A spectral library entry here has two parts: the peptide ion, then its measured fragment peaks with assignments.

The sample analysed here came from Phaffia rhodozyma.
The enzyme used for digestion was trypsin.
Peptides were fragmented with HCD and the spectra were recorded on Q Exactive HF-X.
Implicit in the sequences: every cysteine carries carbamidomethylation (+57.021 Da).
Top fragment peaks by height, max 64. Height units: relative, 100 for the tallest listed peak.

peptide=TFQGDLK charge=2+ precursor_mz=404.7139
110.072 3
120.081 100 <immonium F>
129.066 2
129.102 9 <y_1-H2O>
130.086 5 <y_1-NH3>
136.076 2
147.113 13 <y_1>
157.013 2
173.128 2
175.119 7
177.102 2
185.081 2
187.144 17
191.118 89
201.123 2
205.097 3
207.112 3
215.139 5
219.113 12
221.128 22 <a_2>
223.063 2
223.107 3
225.098 3
237.123 2
242.186 2 <y_2-H2O>
243.109 5
249.124 2 <b_2>
260.197 13 <y_2>
276.134 2
283.103 2
285.119 2
297.155 3
298.188 3
299.061 5
301.113 2 <QGD internal>
311.172 2
312.130 6
330.140 8
340.197 2
347.229 10
360.191 2
368.702 5
373.694 2
380.193 2
397.219 3
398.200 3
408.187 4
411.246 3
415.229 4
425.214 4
432.245 3 <y_4>
443.225 3
472.289 2
482.283 6
532.309 9
542.295 3 <y_5-H2O>
543.276 5 <y_5-NH3>
560.303 5 <y_5>
571.320 3
572.309 2
589.330 98
593.303 2
595.367 14
736.398 8
Confidence: 90%

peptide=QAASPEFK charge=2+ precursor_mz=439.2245
110.071 5
112.076 7
115.050 5
120.081 9 <immonium F>
129.102 25 <y_1-H2O>
130.086 48 <y_1-NH3>
131.082 8
141.066 6
145.097 7
147.113 18 <y_1>
154.097 6
155.081 12
157.061 7
157.097 16
159.076 10
172.108 4 <a_2>
173.092 7
173.128 7
175.087 10
175.108 44
175.119 19
182.092 5 <b_2-H2O>
183.076 5 <b_2-NH3>
185.056 5
185.092 26
199.108 4
202.082 9
203.103 23
226.119 4
227.103 9
239.114 27
254.114 5 <b_3-NH3>
256.129 9 <ASP internal>
260.642 5 <y_4^2+>
288.203 6
294.181 27 <y_2>
338.149 6
338.674 26
340.161 7 <b_4-H2O>
352.198 15
366.176 10
379.223 6
387.270 5
398.729 4
407.734 10
421.220 5
429.716 7
430.218 25 <precursor-H2O^2+>
450.245 8
501.314 10
502.317 15
520.277 27 <y_4>
548.319 9
566.256 13 <b_6-H2O>
579.287 10
602.362 16
603.364 40
607.308 10 <y_5>
656.391 8
673.398 29
674.402 100
676.342 34
678.345 11 <y_6>
775.450 13
Confidence: 99%

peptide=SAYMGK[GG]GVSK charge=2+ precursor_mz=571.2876
110.072 58
129.066 10
129.102 21 <y_1-H2O>
130.086 8 <y_1-NH3>
131.081 25 <a_2>
136.076 100 <immonium Y>
147.113 17 <y_1>
159.077 17 <b_2>
166.061 8
171.076 9
175.119 28
186.124 8
189.087 10
216.098 99
216.789 11
219.113 11
225.098 12
234.145 15 <y_2>
235.144 14
244.165 9
267.116 21
268.108 7
285.135 29
292.103 10
310.176 11
315.167 33
322.139 31 <b_3>
360.199 10
390.234 16 <y_4>
400.198 11
413.720 14
430.239 19
430.740 27
438.742 8
439.245 20
439.746 58
463.254 10
492.253 11 <y_8^2+>
497.258 13
554.257 7
561.802 11
625.317 9
632.370 8 <y_5>
652.388 8
653.390 13
689.393 57 <y_6>
712.348 36
713.350 49
739.420 11
740.424 42
820.435 46 <y_7>
825.431 17
826.435 53
849.385 8
858.413 23
877.480 11
878.484 15
902.098 7
902.489 8
925.505 19
983.496 13 <y_8>
1178.478 8
1179.057 8
1182.307 7
Confidence: 99%

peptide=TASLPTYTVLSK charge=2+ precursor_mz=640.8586
110.071 9
120.081 90
129.102 13 <y_1-H2O>
130.086 5 <y_1-NH3>
136.076 10 <immonium Y>
145.097 33 <a_2>
147.113 12 <y_1>
165.102 14
173.092 36 <b_2>
173.128 14
175.119 9
184.073 5
201.123 7
216.702 7
233.165 100
242.113 48 <b_3-H2O>
259.107 5
260.124 33 <b_3>
261.159 70
267.149 16
276.134 30
288.134 8
327.203 13
345.213 5
347.229 6 <y_3>
355.197 13 <b_4-H2O>
371.239 9
389.250 63
405.176 9
408.228 8
428.728 9
429.221 6
445.208 6
446.297 5 <y_4>
454.757 22 <y_8^2+>
463.218 6 <PTYT internal>
471.257 5
482.759 5
493.750 18
504.277 24
511.269 15
544.277 10
547.344 5 <y_5>
562.286 9 <PTYTV internal>
582.285 4
584.803 4
600.299 4
608.346 16
608.681 9
614.347 5
617.361 30
710.407 7 <y_6>
728.397 9
746.404 52
755.936 6
811.453 6 <y_7>
856.453 8
857.435 25
874.461 24
875.424 6
908.509 67 <y_8>
1021.528 72
1108.624 12 <y_10>
1168.596 9
Confidence: 99%